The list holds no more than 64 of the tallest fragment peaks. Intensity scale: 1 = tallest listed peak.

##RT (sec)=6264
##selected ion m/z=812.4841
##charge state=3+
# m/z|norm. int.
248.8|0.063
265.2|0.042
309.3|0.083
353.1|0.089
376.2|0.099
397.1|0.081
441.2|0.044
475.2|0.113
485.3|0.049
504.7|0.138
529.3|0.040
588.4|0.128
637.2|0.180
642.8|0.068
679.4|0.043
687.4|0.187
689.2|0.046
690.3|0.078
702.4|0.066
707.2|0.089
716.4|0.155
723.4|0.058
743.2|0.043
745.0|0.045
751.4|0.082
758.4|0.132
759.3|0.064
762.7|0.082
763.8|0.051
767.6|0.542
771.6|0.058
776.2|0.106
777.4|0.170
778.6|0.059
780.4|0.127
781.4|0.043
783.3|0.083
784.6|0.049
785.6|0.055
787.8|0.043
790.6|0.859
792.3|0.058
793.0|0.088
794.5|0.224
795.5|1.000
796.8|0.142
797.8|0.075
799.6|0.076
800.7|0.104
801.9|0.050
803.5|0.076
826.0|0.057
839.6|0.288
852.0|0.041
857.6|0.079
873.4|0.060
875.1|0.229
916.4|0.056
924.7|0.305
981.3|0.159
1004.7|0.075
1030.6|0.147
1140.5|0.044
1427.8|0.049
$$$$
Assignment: [TMT6plex]-ILPHHQNTGGFFVAVLVK[TMT6plex]
Match confidence: near certain
Mods: a TMT 6/10/11-plex tag on the N-terminus and a TMT 6/10/11-plex tag on K18; Monoisotopic mass: 2434.4255 Da; Explained intensity: 29%; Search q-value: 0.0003; From protein: RNA cytosine C(5)-methyltransferase NSUN2 (NSUN2, Q08J23); Location: 412-429; Species: Homo sapiens; Order taken from the database: I1-H4, H5-G10
Identified fragments: y1 = 376.2 | y2 = 475.2 | y3 = 588.4 | b10²⁺ = 642.8 | y4 = 687.4 | b4 = 690.3 | b11²⁺ = 716.4 | y5 = 758.4 | y5 13C = 759.3 | b13²⁺ = 839.6 | y6 = 857.6 | y14²⁺ = 873.4 | b14²⁺ = 875.1 | b15²⁺ = 924.7 | b16²⁺ or y16-H2O²⁺ = 981.3 | y7 = 1004.7 | b17²⁺ = 1030.6

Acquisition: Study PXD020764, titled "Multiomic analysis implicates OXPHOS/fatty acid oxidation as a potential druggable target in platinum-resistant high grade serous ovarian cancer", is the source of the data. Derived from Homo sapiens. The protease here was trypsin. Spectra were acquired by CID fragmentation; the instrument was Orbitrap Fusion. Fragment masses are of low resolution, good to about 0.5 m/z.